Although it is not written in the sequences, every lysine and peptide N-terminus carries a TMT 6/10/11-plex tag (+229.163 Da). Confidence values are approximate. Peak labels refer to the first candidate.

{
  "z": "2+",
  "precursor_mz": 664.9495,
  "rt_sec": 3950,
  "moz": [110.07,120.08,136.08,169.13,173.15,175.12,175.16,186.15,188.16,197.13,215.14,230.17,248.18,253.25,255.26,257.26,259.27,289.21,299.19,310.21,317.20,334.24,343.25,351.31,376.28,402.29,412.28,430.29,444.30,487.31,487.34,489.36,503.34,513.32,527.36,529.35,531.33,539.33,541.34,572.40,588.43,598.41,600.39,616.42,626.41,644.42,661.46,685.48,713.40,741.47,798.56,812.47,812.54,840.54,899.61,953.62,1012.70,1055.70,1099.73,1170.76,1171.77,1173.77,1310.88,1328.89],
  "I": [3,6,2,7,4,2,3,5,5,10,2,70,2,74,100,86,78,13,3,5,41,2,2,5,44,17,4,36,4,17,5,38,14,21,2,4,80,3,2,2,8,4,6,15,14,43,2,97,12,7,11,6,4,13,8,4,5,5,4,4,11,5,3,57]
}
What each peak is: y1 +K = 376.28; y2 +L = 489.36; y3 +V = 588.43; y4 +P = 685.48; y5 +L = 798.56; y6 +T = 899.61; y7 +I = 1012.70; b1 +S = 317.20; b2 +I = 430.29; b3 +T = 531.33; b4 +L = 644.42; b5 +P = 741.47; b6 +V = 840.54; b7 +L = 953.62; b2-H2O = 412.28; b3-H2O = 513.32; b4-H2O = 626.41; a1 = 289.21; a2 = 402.29; a3 = 503.34; a4 = 616.42; a6 = 812.54; p = 1328.89; internal-PV-CO = 169.13; internal-PV = 197.13; internal-IT = 215.14; internal-LPV = 310.21; tag ion = 230.17
Candidate: SITLPVLK
ID confidence: moderate, 75%
Other contenders: something unlisted [very weak, 25%]

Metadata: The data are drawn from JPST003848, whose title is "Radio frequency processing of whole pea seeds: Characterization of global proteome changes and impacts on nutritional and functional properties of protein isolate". The material is from Lathyrus oleraceus subsp. oleraceus. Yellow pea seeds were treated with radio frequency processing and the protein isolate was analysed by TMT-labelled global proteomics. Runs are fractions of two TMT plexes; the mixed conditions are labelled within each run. Experimental condition: material: seed protein isolate. Peptides were generated by digestion with trypsin. Spectra from Q Exactive.